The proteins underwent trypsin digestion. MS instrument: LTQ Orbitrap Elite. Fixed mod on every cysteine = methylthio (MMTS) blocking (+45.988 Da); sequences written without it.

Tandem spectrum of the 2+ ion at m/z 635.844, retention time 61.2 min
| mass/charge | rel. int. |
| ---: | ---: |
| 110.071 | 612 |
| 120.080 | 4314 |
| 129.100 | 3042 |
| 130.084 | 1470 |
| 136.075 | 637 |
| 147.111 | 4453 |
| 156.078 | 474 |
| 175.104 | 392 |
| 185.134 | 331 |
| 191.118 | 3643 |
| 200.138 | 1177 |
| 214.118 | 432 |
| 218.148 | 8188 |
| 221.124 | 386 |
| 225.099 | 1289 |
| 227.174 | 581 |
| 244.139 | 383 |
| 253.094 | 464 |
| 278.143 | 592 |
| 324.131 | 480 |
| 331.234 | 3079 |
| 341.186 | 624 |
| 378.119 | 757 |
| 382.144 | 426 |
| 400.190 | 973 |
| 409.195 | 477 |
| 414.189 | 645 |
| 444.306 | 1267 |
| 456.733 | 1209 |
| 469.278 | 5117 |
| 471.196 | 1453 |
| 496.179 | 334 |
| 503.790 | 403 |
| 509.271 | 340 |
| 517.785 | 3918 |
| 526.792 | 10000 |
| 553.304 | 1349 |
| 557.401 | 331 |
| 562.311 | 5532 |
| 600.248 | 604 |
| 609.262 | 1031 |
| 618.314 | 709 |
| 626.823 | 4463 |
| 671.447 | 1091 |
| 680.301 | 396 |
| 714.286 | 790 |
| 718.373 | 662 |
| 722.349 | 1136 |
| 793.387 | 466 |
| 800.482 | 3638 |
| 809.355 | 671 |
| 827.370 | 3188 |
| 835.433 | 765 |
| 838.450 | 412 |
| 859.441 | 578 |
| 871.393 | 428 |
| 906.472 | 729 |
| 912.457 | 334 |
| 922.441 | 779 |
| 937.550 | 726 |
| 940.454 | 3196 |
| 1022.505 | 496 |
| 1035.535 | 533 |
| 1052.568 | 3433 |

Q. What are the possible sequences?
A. FADHENIIIAK
Conf.: 99%

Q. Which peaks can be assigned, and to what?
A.
* 147.11 = y1
* 218.15 = y2
* 331.23 = y3
* 557.40 = y5
* 671.45 = y6
* 800.48 = y7
* 937.55 = y8
* 469.28 = y8(2+)
* 1052.57 = y9
* 526.79 = y9(2+)
* 562.31 = y10(2+)
* 471.20 = b4
* 600.25 = b5
* 714.29 = b6
* 827.37 = b7
* 414.19 = b7(2+)
* 940.45 = b8
* 200.14 = y2-18
* 517.79 = y9-18(2+)
* 553.30 = y10-18(2+)
* 809.36 = b7-18
* 922.44 = b8-18
* 1035.54 = b9-18
* 191.12 = a2
* 912.46 = a8
* 225.10 = DH-28 internal
* 227.17 = II internal
* 253.09 = DH internal
* 324.13 = ADH internal
* 496.18 = DHEN internal
* 110.07 = H immonium
* 120.08 = F immonium

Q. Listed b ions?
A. b4, b5, b6, b7 and b8.